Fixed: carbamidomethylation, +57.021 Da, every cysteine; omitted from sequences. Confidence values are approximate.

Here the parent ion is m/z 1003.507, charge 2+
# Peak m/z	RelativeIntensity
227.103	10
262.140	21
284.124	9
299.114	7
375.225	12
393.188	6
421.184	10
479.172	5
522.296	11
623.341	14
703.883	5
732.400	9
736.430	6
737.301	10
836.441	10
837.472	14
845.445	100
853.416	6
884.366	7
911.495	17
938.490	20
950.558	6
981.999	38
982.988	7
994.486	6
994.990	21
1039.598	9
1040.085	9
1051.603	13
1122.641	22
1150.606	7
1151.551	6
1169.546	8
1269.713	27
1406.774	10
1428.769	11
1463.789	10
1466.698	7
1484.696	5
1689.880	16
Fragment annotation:
262.14,y2
375.23,y3
522.30,y4
623.34,y5
736.43,y6
837.47,y7
950.56,y8
1051.60,y9
1122.64,y10
1269.71,y11
1406.77,y12
703.88,y12++
1463.79,y13
732.40,y13++
1689.88,y15
845.45,y15++
938.49,y16++
737.30,b6
884.37,b7
1169.55,b10
836.44,y15-H2O++
299.11,b2-H2O
1466.70,b13-H2O
994.99,prec-NH3++
227.10,int(PE)
284.12,int(PEG)
421.18,int(PEGH)
Proposed sequence: (+43.01)-SWPEGHFATITLTFIDK
Est. probability: 99%
Chemical formula: C94H136N22O27 | Monoisotopic mass: 2004.9945 Da | Neutral mass: 2004.999 Da | Residues the ladder does not order: P3-E4, D16-K17

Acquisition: The sample material stems from Homo sapiens. Recorded for this sample: run type: fraction series; material: cell lysate tryptic digest; method: 2D SCX-RP UHPLC-MS/MS, long gradients; fraction: SCX 50 mM salt step. Proteins were digested with trypsin. Fragmentation method: HCD.